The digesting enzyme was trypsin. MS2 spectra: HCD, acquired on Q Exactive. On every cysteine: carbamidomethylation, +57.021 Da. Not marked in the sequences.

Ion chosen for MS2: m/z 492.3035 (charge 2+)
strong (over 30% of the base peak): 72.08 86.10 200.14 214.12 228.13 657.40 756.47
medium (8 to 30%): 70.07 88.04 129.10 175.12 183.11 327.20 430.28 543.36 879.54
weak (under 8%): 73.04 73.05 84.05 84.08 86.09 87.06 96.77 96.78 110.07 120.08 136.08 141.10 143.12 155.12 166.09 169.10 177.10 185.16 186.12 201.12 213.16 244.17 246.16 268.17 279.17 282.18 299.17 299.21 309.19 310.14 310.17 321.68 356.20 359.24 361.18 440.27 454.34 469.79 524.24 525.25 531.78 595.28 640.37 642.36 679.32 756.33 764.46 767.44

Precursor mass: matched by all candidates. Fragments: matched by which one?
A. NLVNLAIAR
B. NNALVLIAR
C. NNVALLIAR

A, NLVNLAIAR.

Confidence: confident, 99%
Peak assignments: 72.08 [immonium V], 86.10 [immonium L/I], 87.06 [a1], 175.12 [y1], 185.16 [internal LV-CO], 186.12 [internal VN-CO], 200.14 [a2], 213.16 [internal LV], 214.12 [internal VN], 228.13 [b2], 246.16 [y2], 299.21 [a3], 309.19 [b3-H2O], 310.17 [b3-NH3], 327.20 [b3], 359.24 [y3], 430.28 [y4], 543.36 [y5], 640.37 [y6-NH3], 657.40 [y6], 756.47 [y7]
Probable second peptide in the scan: KLVIPPDLAYGER [z=3] - 361.18 [y3], 454.34 [b4], 524.24 [y4], 595.28 [y5]